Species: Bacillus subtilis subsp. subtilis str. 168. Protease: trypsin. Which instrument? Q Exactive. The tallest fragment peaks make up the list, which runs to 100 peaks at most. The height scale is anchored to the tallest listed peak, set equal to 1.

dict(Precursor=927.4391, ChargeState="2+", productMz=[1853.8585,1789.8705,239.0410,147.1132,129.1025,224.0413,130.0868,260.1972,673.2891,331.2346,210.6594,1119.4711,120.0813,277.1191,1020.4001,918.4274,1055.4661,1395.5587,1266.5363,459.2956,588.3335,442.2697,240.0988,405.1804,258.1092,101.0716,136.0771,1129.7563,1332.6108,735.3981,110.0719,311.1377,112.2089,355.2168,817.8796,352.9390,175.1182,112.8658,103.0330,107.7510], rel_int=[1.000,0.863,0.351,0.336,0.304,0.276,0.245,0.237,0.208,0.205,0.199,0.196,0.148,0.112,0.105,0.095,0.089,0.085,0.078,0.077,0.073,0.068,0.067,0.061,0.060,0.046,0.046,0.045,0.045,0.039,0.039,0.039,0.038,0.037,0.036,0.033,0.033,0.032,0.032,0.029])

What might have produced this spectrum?
ERTGNDAM(ox)EVFEQALK
Match confidence: 0.99

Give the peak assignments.
imm(Q) 101.0716; imm(F) 120.0813; y1-H2O 129.1025; y1-NH3 130.0868; y1 147.1132; y2 260.1972; y3 331.2346; y4-NH3 442.2697; y4 459.2956; y5 588.3335; b6 673.2891; y6 735.3981; precursor-H2O++ 918.4274; b9 1020.4001; b10-CH4SO 1055.4661; b10 1119.4711; b11 1266.5363; b12 1395.5587; precursor 1853.8585